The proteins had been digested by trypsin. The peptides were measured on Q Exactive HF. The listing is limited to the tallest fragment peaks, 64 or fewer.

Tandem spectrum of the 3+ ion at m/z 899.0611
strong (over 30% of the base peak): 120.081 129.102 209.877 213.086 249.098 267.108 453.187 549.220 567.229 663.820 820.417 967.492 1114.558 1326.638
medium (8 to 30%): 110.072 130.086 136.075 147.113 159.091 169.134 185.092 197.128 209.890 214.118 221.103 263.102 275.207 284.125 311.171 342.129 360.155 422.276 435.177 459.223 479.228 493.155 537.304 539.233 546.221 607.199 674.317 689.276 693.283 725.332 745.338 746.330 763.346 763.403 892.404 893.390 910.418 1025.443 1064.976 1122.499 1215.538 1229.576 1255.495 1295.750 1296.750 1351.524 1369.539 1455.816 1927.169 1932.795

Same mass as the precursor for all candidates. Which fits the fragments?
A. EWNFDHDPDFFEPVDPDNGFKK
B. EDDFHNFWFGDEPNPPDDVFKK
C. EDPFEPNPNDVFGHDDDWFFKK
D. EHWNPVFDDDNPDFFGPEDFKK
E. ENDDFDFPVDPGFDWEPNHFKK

Answer: D, EHWNPVFDDDNPDFFGPEDFKK.

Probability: 0.99
Annotated peaks:
147.113 y_1 +K
275.207 y_2 +K
422.276 y_3 +F
537.304 y_4 +D
763.403 y_6 +PE
820.417 y_7 +G
967.492 y_8 +F
1114.558 y_9 +F
1229.576 y_10 +D
1326.638 y_11 +P
663.820 y_11^2+
893.390 y_15^2+
1064.976 y_18^2+ +PVF
267.108 b_2 +EH
453.187 b_3 +W
567.229 b_4 +N
763.346 b_6 +PV
910.418 b_7 +F
1025.443 b_8 +D
1255.495 b_10 +DD
1369.539 b_11 +N
1932.795 b_16
129.102 y_1-H2O
130.086 y_1-NH3
249.098 b_2-H2O
435.177 b_3-H2O
549.220 b_4-H2O
745.338 b_6-H2O
746.330 b_6-NH3
892.404 b_7-H2O
1351.524 b_11-H2O
539.233 a_4
169.134 PV-CO internal
185.092 PD-CO internal
197.128 PV internal
213.086 PD internal
263.102 FD internal
284.125 GPE internal
311.171 NPV internal
342.129 PED internal
360.155 PDF internal
459.223 PVFD internal
493.155 FDDD internal
689.276 PVFDDD internal
110.072 immonium H
120.081 immonium F
159.091 immonium W